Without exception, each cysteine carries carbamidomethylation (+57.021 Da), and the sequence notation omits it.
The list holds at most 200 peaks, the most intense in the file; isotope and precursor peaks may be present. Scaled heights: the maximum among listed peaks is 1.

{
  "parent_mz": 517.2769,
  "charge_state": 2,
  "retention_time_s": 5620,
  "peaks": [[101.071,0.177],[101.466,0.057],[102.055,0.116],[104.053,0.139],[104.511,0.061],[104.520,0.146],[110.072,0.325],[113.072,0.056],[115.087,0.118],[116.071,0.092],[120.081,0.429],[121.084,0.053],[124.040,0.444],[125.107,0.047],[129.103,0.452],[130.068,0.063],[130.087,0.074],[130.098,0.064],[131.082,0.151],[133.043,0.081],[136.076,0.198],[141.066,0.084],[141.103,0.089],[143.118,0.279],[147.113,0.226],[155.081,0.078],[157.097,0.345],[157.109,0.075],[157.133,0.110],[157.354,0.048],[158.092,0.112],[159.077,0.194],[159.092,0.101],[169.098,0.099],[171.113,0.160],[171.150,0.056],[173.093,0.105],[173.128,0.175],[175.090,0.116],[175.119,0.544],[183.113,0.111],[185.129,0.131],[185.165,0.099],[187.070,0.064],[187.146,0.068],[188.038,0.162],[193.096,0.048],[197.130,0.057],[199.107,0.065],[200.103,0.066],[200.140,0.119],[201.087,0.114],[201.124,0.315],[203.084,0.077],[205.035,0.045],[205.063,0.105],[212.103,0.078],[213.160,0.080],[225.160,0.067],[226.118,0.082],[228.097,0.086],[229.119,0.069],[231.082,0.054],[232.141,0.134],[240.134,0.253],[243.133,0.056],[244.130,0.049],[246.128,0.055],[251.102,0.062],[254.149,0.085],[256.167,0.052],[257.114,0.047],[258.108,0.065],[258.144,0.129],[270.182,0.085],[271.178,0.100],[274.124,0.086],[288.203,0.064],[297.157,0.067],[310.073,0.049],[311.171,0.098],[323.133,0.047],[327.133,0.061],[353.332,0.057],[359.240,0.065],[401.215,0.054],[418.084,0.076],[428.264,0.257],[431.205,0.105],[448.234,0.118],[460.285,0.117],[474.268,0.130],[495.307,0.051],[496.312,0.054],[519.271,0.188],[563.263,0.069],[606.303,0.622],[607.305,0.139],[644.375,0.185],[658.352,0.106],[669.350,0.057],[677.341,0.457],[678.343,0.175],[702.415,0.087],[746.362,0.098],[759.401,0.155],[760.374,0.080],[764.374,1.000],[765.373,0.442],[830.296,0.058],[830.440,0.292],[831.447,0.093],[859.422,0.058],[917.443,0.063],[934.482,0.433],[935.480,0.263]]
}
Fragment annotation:
mz,ion
175.119,y1 +R
288.203,y2 +L
448.234,y3 +C
519.271,y4 +A
606.303,y5 +S
677.341,y6 +A
764.374,y7 +S
934.482,y9 +GL
157.097,b2 +VG
270.182,b3 +L
157.109,y1-H2O
158.092,y1-NH3
271.178,y2-NH3
431.205,y3-NH3
129.103,a2
240.134,internal GLS-H2O
258.144,internal GLS
133.043,Imm-C(cam)
607.305,y5 13C
678.343,y6 13C
765.373,y7 13C
935.480,y9 13C
Top candidate: VGLSASACLR
Estimated confidence: 0.99
Mods: only the fixed ones
Molecular formula: C42H76N14O14S
Source protein: Winged helix-turn-helix DNA-binding protein (L490_1975, A0ABR4RCZ8)
Protein's organism: Bordetella bronchiseptica
Precursor neutral mass: 1032.539 Da

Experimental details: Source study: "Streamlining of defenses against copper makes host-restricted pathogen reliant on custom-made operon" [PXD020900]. This one is from Bordetella bronchiseptica. Proteins were cut into peptides with trypsin. Note that the instrument was Q Exactive.